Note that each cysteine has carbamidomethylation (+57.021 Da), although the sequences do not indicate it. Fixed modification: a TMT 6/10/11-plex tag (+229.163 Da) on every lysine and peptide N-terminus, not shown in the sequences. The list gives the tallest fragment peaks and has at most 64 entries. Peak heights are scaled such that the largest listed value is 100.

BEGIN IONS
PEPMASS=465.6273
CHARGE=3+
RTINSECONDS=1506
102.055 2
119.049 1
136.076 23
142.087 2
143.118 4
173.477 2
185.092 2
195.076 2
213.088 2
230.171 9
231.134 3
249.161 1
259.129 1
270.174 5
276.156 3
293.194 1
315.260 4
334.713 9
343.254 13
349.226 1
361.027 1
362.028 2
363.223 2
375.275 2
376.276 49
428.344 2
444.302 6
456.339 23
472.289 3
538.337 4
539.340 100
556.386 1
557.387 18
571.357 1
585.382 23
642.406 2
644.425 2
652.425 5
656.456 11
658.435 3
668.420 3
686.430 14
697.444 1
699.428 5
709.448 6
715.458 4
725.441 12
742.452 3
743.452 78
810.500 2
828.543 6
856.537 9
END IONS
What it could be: {"LIETGIYK": "high, 99%"}
Mods: only the fixed ones | Molecular formula: C60[13C]8H113N11[15N]2O17 | Explained intensity: 83% | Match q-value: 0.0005 | Taxon: Chlamydomonas reinhardtii | Observed mass: 1393.860 Da | Order not fixed by the main ion series: none
Fragment ions: 539.340: y2 | 743.452: b5 | 376.276: y1 | 136.076: imm. Y | 456.339: b2 | 585.382: b3 | 557.387: a3 | 686.430: b4 | 343.254: b1 | 725.441: b5-H2O | 230.171: cleaved tag | 856.537: b6 | 828.543: a6 | 709.448: y4 | 270.174: y2++ | 652.425: y3 | 715.458: a5 | 315.260: a1 | 668.420: b4-H2O | 658.435: a4 | 428.344: a2 | 102.055: imm. E | 810.500: y5

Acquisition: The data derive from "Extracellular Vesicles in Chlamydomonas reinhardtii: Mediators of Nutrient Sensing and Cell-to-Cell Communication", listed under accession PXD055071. Derived from Chlamydomonas reinhardtii. Conditions of this sample: material: extracellular vesicles from culture medium. Protein cleavage by trypsin. MS/MS on Orbitrap Fusion, fragmentation by HCD.